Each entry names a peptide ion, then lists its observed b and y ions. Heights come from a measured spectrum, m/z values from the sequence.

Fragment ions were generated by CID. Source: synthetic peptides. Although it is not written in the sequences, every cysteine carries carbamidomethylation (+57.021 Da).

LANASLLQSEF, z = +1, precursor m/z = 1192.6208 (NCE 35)
370.208 1 b(4)
382.161 1 y(3)
457.241 2 b(5)
510.219 3 y(4)
570.325 12 b(6)
623.304 13 y(5)
683.409 29 b(7)
736.388 7 y(6)
811.467 55 b(8)
823.420 6 y(7)
894.457 5 y(8)
898.499 31 b(9)
1008.500 14 y(9)
1027.542 100 b(10)
1079.537 1 y(10)

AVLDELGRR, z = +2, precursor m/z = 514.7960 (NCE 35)
171.113 10 b(2)
175.119 21 y(1)
251.166 20 y(4)^2+
284.197 4 b(3)
315.688 100 y(5)^2+
331.220 1 y(2)
373.201 12 y(6)^2+
388.242 8 y(3)
399.224 8 b(4)
427.740 2 b(8)^2+
429.743 31 y(7)^2+
479.277 10 y(8)^2+
501.326 19 y(4)
528.266 4 b(5)
630.368 11 y(5)
641.350 2 b(6)
698.372 1 b(7)
745.395 7 y(6)
854.473 29 b(8)
858.479 4 y(7)
957.548 1 y(8)

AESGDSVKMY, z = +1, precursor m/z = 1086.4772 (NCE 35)
313.122 1 y(2)
345.140 1 b(4)
441.217 20 y(3)
460.167 5 b(5)
540.285 4 y(4)
547.199 4 b(6)
627.317 10 y(5)
646.268 21 b(7)
742.344 1 y(6)
774.363 11 b(8)
799.365 4 y(7)
886.398 29 y(8)
905.403 100 b(9)
1015.440 1 y(9)

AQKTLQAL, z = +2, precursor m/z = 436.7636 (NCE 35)
132.102 7 y(1)
200.103 40 b(2)
203.139 30 y(2)
215.126 2 b(4)^2+
328.198 10 b(3)
331.198 12 y(3)
335.698 6 b(6)^2+
337.216 1 y(6)^2+
371.216 48 b(7)^2+
401.245 14 y(7)^2+
429.246 1 b(4)
444.282 3 y(4)
542.330 24 b(5)
545.329 23 y(5)
670.388 52 b(6)
673.424 100 y(6)
741.425 27 b(7)
801.483 1 y(7)

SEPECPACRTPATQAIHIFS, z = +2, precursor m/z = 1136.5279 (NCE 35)
443.177 1 b(4)
503.261 8 y(4)
593.317 1 y(11)^2+
594.742 1 b(10)^2+
616.345 2 y(5)
643.269 1 b(11)^2+
671.367 1 y(12)^2+
687.382 2 y(6)
700.261 1 b(6)
729.311 1 b(13)^2+
751.383 2 y(13)^2+
771.298 1 b(7)
793.340 3 b(14)^2+
815.441 3 y(7)
828.859 3 b(15)^2+
835.428 4 y(15)^2+
885.401 5 b(16)^2+
915.443 14 y(16)^2+
916.489 4 y(8)
953.930 79 b(17)^2+
987.526 2 y(9)
1010.472 100 b(18)^2+
1028.491 43 y(18)^2+
1084.007 67 b(19)^2+
1084.579 67 y(10)
1087.430 5 b(9)
1093.012 6 y(19)^2+
1185.626 2 y(11)
1188.477 7 b(10)
1285.530 1 b(11)
1341.727 2 y(12)
1356.567 4 b(12)
1457.615 4 b(13)
1501.758 2 y(13)
1585.673 7 b(14)
1656.710 5 b(15)
1669.848 5 y(15)
1769.795 24 b(16)
1829.879 1 y(16)
1906.853 1 b(17)

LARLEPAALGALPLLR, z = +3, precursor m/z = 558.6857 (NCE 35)
171.118 1 b(3)^2+
175.119 1 y(1)
185.128 1 b(2)
201.147 1 y(3)^2+
249.674 4 y(4)^2+
288.203 1 y(2)
292.182 1 b(5)^2+
306.216 2 y(5)^2+
341.230 1 b(3)
370.245 2 y(7)^2+
376.227 1 b(7)^2+
401.287 1 y(3)
411.745 7 b(8)^2+
426.787 11 y(8)^2+
454.314 5 b(4)
462.305 3 y(9)^2+
468.287 100 b(9)^2+
496.798 42 b(10)^2+
498.340 93 y(4)
532.317 44 b(11)^2+
546.350 4 y(11)^2+
583.356 1 b(5)
588.859 68 b(12)^2+
611.424 20 y(5)
637.385 1 b(13)^2+
667.414 1 y(13)^2+
680.409 3 b(6)
682.461 17 y(6)
693.927 1 b(14)^2+
739.482 48 y(7)
745.464 1 y(14)^2+
750.469 4 b(15)^2+
751.446 4 b(7)
780.983 1 y(15)^2+
822.483 11 b(8)
852.567 2 y(8)
923.604 1 y(9)
935.567 2 b(9)
992.589 1 b(10)
994.641 1 y(10)
1063.626 5 b(11)
1091.693 1 y(11)
1176.710 1 b(12)

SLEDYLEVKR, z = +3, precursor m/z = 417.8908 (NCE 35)
152.111 1 y(2)^2+
175.119 1 y(1)
201.123 8 b(2)
266.166 1 y(4)^2+
303.214 1 y(2)
322.708 1 y(5)^2+
330.166 1 b(3)
402.282 1 y(3)
404.240 3 y(6)^2+
445.193 1 b(4)
461.753 7 y(7)^2+
526.275 100 y(8)^2+
531.325 1 y(4)
539.277 1 b(9)^2+
582.817 2 y(9)^2+
608.256 1 b(5)
644.409 1 y(5)
721.340 1 b(6)
807.472 1 y(6)
850.383 1 b(7)
922.499 1 y(7)

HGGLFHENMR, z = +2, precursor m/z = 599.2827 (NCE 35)
175.119 2 y(1)
195.088 19 b(2)
252.109 11 b(3)
306.159 3 y(2)
325.164 1 b(6)^2+
343.656 5 y(5)^2+
365.193 28 b(4)
389.685 1 b(7)^2+
417.190 9 y(6)^2+
420.202 23 y(3)
446.707 4 b(8)^2+
473.732 2 y(7)^2+
502.243 24 y(8)^2+
512.227 36 b(9)^2+
512.262 36 b(5)
530.753 100 y(9)^2+
549.245 28 y(4)
649.320 13 b(6)
686.304 67 y(5)
778.363 17 b(7)
833.372 81 y(6)
892.406 4 b(8)
946.456 19 y(7)
1003.478 72 y(8)
1023.447 9 b(9)
1060.499 48 y(9)

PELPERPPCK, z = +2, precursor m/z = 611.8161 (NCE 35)
227.103 30 b(2)
307.143 1 y(2)
329.179 1 y(5)^2+
340.187 26 b(3)
361.695 1 b(6)^2+
393.700 1 y(6)^2+
404.196 1 y(3)
410.222 1 b(7)^2+
437.239 1 b(4)
442.226 6 y(7)^2+
458.748 1 b(8)^2+
498.768 62 y(8)^2+
501.249 13 y(4)
538.763 4 b(9)^2+
563.290 4 y(9)^2+
566.282 10 b(5)
657.350 10 y(5)
722.383 14 b(6)
786.393 4 y(6)
819.436 1 b(7)
883.445 100 y(7)
916.489 1 b(8)
996.530 20 y(8)
1076.519 2 b(9)
1125.572 2 y(9)

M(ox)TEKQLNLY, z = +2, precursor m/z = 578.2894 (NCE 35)
182.081 8 y(1)
249.090 5 b(2)
295.165 15 y(2)
374.189 1 b(6)^2+
378.133 4 b(3)
409.208 5 y(3)
431.210 34 b(7)^2+
454.248 1 y(7)^2+
487.752 100 b(8)^2+
504.772 1 y(8)^2+
506.228 4 b(4)
522.292 5 y(4)
634.286 4 b(5)
650.351 2 y(5)
747.371 16 b(6)
778.446 3 y(6)
861.413 37 b(7)
907.488 4 y(7)
974.498 20 b(8)
1008.536 1 y(8)

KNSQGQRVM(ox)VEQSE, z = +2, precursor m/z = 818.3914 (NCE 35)
235.092 3 y(2)
243.145 3 b(2)
330.177 3 b(3)
363.151 16 y(3)
449.746 1 b(8)^2+
458.236 3 b(4)
492.194 9 y(4)
497.237 2 y(8)^2+
515.257 4 b(5)
523.264 5 b(9)^2+
561.266 2 y(9)^2+
572.798 16 b(10)^2+
591.262 19 y(5)
637.320 51 b(11)^2+
643.316 10 b(6)
653.806 4 y(11)^2+
697.322 3 y(12)^2+
701.349 100 b(12)^2+
738.297 12 y(6)
744.865 72 b(13)^2+
754.344 44 y(13)^2+
799.417 21 b(7)
837.366 4 y(7)
898.485 35 b(8)
993.467 15 y(8)
1045.521 32 b(9)
1121.526 4 y(9)
1144.589 45 b(10)
1178.547 21 y(10)
1273.632 41 b(11)
1306.606 7 y(11)
1393.638 23 y(12)
1401.690 2 b(12)
1507.681 19 y(13)

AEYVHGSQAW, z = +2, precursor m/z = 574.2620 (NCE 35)
201.087 6 b(2)
205.097 32 y(1)
276.134 17 y(2)
329.153 1 b(6)^2+
364.150 4 b(3)
372.669 1 b(7)^2+
404.193 3 y(3)
436.698 3 b(8)^2+
463.219 12 b(4)
472.217 14 b(9)^2+
474.222 11 y(8)^2+
491.225 1 y(4)
538.743 2 y(9)^2+
548.246 6 y(5)
600.278 8 b(5)
657.299 1 b(6)
685.305 9 y(6)
744.331 7 b(7)
784.374 5 y(7)
872.390 30 b(8)
943.427 100 b(9)
947.437 16 y(8)
1076.480 1 y(9)

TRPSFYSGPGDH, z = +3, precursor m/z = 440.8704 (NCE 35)
129.582 1 b(2)^2+
136.055 8 y(2)^2+
156.077 2 y(1)
178.108 1 b(3)^2+
213.093 19 y(4)^2+
241.603 11 y(5)^2+
258.156 4 b(2)
271.104 1 y(2)
285.119 33 y(6)^2+
295.158 5 b(5)^2+
328.125 5 y(3)
355.209 2 b(3)
366.651 26 y(7)^2+
376.690 100 b(6)^2+
420.206 93 b(7)^2+
425.178 69 y(4)
442.241 1 b(4)
448.717 16 b(8)^2+
482.199 44 y(5)
497.243 2 b(9)^2+
525.754 1 b(10)^2+
532.228 9 y(10)^2+
569.231 70 y(6)
583.267 1 b(11)^2+
589.309 39 b(5)
610.278 1 y(11)^2+
732.295 4 y(7)
752.373 19 b(6)
839.405 5 b(7)
879.363 1 y(8)
896.426 3 b(8)